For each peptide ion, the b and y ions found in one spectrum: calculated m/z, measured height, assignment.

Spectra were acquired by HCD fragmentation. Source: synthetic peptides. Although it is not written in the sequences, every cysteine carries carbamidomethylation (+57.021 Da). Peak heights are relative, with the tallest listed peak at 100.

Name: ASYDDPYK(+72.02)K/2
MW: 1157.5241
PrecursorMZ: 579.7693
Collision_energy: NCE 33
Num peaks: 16
147.11 20 y1+
159.08 16 b2+
304.18 2 y4++
322.14 2 b3+
347.23 44 y2+
361.69 1 y5++
437.17 2 b4+
500.73 2 y7++
510.29 10 y3+
552.19 1 b5+
607.34 100 y4+
722.37 27 y5+
837.40 48 y6+
1000.46 22 y7+
1012.43 1 b8+
1087.49 8 y8+

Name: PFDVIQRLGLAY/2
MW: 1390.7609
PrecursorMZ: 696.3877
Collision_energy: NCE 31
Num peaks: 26
182.08 28 y1+
245.13 38 b2+
253.12 27 y2+
360.16 100 b3+
366.20 2 y3+
423.22 2 y4+
428.74 11 b7++
459.22 46 b4+
485.28 7 b8++
513.79 31 b9++
536.31 2 y5+
570.33 20 b10++
572.31 10 b5+
605.85 17 b11++
692.41 23 y6+
700.37 3 b6+
820.47 46 y7+
856.47 12 b7+
933.55 69 y8+
969.55 9 b8+
1026.57 17 b9+
1032.62 29 y9+
1139.66 14 b10+
1147.65 82 y10+
1210.69 6 b11+
1294.72 32 y11+

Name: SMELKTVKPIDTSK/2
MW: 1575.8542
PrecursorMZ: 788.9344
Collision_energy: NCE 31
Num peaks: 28
147.11 12 y1+
219.08 46 b2+
234.14 18 y2+
335.19 37 y3+
348.12 100 b3+
450.22 20 y4+
461.21 25 b4+
494.79 3 y9++
558.83 12 y10++
563.30 3 y5+
589.30 9 b5+
615.38 27 y11++
621.84 3 b11++
660.36 86 y6+
679.90 19 y12++
690.35 20 b6+
715.88 5 b13++
788.45 37 y7+
887.52 24 y8+
917.51 7 b8+
988.57 75 y9+
1116.66 34 y10+
1127.65 5 b10+
1229.75 10 y11+
1242.68 13 b11+
1343.72 3 b12+
1358.79 5 y12+
1430.76 2 b13+

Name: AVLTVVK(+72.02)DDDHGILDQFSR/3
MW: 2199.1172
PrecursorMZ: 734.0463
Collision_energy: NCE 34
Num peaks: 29
171.11 80 b2+
175.12 29 y1+
262.15 5 y2+
284.20 16 b3+
383.20 3 y6++
385.24 15 b4+
409.22 10 y3+
484.31 5 b5+
536.78 9 y9++
537.28 73 y4+
594.29 8 y10++
651.81 8 y11++
652.30 33 y5+
709.32 29 y12++
765.39 47 y6+
809.38 75 y13++
858.91 100 y14++
878.47 12 y7+
908.45 41 y15++
935.49 78 y8+
958.97 43 y16++
1015.51 23 y17++
1072.55 42 y9+
1187.58 16 y10+
1265.64 3 b11+
1302.61 20 y11+
1417.63 38 y12+
1617.75 15 y13+
1716.82 4 y14+

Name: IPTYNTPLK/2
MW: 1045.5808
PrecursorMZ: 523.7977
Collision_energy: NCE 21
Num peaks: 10
147.11 2 y1+
211.14 8 b2+
312.19 1 b3+
418.73 4 y7++
467.26 100 y8++
572.34 2 y5+
735.40 3 y6+
836.45 19 y7+
900.48 2 b8+
933.50 14 y8+

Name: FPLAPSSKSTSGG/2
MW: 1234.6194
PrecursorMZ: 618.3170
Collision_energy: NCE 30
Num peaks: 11
220.09 5 y3+
245.13 29 b2+
358.21 21 b3+
404.20 14 y9++
429.25 43 b4+
544.78 39 y12++
623.30 6 y7+
710.33 5 y8+
807.38 100 y9+
878.42 35 y10+
991.51 20 y11+